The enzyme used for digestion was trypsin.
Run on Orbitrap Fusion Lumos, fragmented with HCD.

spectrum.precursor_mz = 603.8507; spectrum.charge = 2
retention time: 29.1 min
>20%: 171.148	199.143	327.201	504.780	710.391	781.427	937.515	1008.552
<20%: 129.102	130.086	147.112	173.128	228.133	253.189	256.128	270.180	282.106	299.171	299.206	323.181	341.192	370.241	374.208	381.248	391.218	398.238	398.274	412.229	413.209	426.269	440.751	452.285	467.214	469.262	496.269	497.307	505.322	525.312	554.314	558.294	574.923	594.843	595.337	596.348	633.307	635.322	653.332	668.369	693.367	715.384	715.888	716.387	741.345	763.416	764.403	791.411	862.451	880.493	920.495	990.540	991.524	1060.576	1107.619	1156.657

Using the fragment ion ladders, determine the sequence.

Neutral mass 1205.687 Da (precursor m/z 603.8507, 2+).

y series read C-terminus first; origin at water plus a proton (19.018):
y1 147.112: +128.094 = K
y2 341.192: +194.080 = H(+57.02)
y3 412.229: +71.037 = A
y4 525.312: +113.083 = L/I
y5 596.348: +71.036 = A
y6 710.391: +114.043 = N
y7 781.427: +71.036 = A
y8 880.493: +99.066 = V
y9 937.515: +57.022 = G
y10 1008.552: +71.037 = A
y11 1107.619: +99.067 = V
Going from the last y ion to the whole peptide (MH+): 99.08 = V

The b series is read from the N-terminus and starts from a proton (1.007):
b2 199.143: +198.136 = possibly V + V
b3 270.180: +71.037 = A
b4 327.201: +57.021 = G
b5 426.269: +99.068 = V
b6 497.307: +71.038 = A
b ion 1060.576: +563.269 = a gap, left open
From: last b ion; to: whole peptide (MH+ - H2O); difference: 128.11 = K

The peptide in the match is VVAGVANALAH[Carbamidomethyl]K, at 1205.688 Da by calculation. Telling L from I takes more than these masses.

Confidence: probable
Identified fragments: y1-H2O = 129.10, y1-NH3 = 130.09, y1 = 147.11, a2 = 171.15, b2 = 199.14, int VAG = 228.13, b3 = 270.18, int NAL = 299.17, a4 = 299.21, y2-H2O = 323.18, b4 = 327.20, y2 = 341.19, y7^2+ = 391.22, a5 = 398.27, y3 = 412.23, b5 = 426.27, y8^2+ = 440.75, y9^2+ = 469.26, y10-NH3^2+ = 496.27, b6 = 497.31, y10^2+ = 504.78, y4 = 525.31, y11^2+ = 554.31, precursor-H2O^2+ = 594.84, precursor-NH3^2+ = 595.34, y5 = 596.35, y6-NH3 = 693.37, y6 = 710.39, y7-NH3 = 764.40, y7 = 781.43, y8 = 880.49, y9-NH3 = 920.50, y9 = 937.52, y10-NH3 = 991.52, y10 = 1008.55, b11 = 1060.58, y11 = 1107.62